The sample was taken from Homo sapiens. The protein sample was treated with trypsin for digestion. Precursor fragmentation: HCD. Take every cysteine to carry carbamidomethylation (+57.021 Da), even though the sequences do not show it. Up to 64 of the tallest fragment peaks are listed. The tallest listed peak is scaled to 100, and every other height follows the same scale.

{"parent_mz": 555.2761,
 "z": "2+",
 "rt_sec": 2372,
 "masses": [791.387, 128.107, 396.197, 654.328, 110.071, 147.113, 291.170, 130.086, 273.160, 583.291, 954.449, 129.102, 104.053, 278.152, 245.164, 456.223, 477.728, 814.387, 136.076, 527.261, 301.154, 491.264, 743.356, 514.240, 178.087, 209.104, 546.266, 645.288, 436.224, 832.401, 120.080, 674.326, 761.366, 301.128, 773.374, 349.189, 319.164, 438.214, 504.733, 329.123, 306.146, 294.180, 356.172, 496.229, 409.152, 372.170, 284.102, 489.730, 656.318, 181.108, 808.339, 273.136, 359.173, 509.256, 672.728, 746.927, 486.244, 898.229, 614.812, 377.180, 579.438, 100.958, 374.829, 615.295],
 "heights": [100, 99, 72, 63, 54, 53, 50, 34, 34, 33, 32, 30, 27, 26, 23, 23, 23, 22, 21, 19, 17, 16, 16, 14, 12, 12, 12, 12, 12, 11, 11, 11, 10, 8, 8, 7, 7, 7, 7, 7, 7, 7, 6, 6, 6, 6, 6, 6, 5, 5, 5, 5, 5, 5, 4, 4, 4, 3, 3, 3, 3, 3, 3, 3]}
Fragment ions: imm. M (104.053) | imm. H (110.071) | imm. F (120.080) | a1 (128.107) | y1-H2O (129.102) | y1-NH3 (130.086) | imm. Y (136.076) | y1 (147.113) | HA-CO internal (181.108) | HA internal (209.104) | YH-CO internal (273.136) | y2 (278.152) | a2 (291.170) | YH internal (301.128) | b2-H2O (301.154) | AFS internal (306.146) | b2 (319.164) | y3 (349.189) | HAF internal (356.172) | AFSA internal (377.180) | y7++ (396.197) | y4 (436.224) | b3-H2O (438.214) | b3 (456.223) | y8++ (477.728) | b4 (527.261) | precursor-H2O++ (546.266) | y5 (583.291) | y6 (654.328) | b5-H2O (656.318) | b5 (674.326) | b6-H2O (743.356) | b6 (761.366) | y7-H2O (773.374) | y7 (791.387) | b7-H2O (814.387) | b7 (832.401) | y8 (954.449)
Possible identities: {"[+42.0106]-LYHAFSAMK": "99%"}
Mods: acetylation on the N-terminus
Elemental formula: C52H76N12O13S
Monoisotopic mass: 1108.5376 Da
Precursor error: +0.1 ppm
Source protein: Plasma protease C1 inhibitor (SERPING1, P05155)
Taxon: Homo sapiens
Observed mass: 1108.538 Da